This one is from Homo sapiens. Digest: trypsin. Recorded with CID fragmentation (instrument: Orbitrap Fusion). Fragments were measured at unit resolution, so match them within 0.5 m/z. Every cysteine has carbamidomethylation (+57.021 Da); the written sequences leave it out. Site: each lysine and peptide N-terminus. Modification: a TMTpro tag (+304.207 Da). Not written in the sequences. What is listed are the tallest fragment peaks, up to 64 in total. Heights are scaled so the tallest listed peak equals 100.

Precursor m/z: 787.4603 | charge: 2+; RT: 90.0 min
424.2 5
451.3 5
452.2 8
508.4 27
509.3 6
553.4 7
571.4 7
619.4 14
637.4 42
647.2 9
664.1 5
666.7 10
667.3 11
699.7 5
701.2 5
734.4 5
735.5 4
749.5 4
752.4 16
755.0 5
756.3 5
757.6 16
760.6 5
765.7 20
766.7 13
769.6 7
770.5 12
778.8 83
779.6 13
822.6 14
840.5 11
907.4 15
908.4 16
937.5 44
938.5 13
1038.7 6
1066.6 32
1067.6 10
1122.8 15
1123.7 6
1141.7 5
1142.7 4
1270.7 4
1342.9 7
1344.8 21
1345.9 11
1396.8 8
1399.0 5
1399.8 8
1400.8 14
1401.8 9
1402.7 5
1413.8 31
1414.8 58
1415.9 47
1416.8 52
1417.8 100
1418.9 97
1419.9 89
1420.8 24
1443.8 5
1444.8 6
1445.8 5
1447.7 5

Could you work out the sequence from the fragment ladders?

Precursor record: m/z 787.4603 | charge 2+ | neutral mass 1572.906 Da.

y fragments, read from the C-terminus, starting with one water and one proton (19.018):
y1 451.3: +432.3 = K(+304.21)
y2 508.4: +57.1 = G
y3 637.4: +129.0 = E
y4 752.4: +115.0 = D
y? 1122.8: +370.4 = a gap (residues unknown)
Difference between MH+ and the last y ion: 451.1 = F with the terminal +304.21

b series, N-terminal residue first, counted from a proton (1.007):
b1 452.2: +451.2 = F with the terminal +304.21
b2 553.4: +101.2 = T
b4 822.6: +269.2 = possibly L/I + R
b5 937.5: +114.9 = D
b6 1066.6: +129.1 = E
Step from the last b ion to MH+ less water: 489.3 = possibly G + K(+304.21)

From these steps alone: FT[269.2]DEGK.

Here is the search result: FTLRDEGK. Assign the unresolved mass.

The gap of 269.2 is LR, calculated 269.185.
Calculated mass 1572.912 Da; observed 1572.906 Da.

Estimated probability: 0.99
Interpreted peaks: a1 (424.2), y1 (451.3), b1 (452.2), y2 (508.4), y2 isotope (509.3), b2 (553.4), y3-H2O (619.4), y3 (637.4), y4-H2O (734.4), y4 (752.4), p-H2O++ (778.8), b4 (822.6), b5 (937.5), b5 isotope (938.5), a6 (1038.7), b6 (1066.6), b6 isotope (1067.6), y7 (1122.8)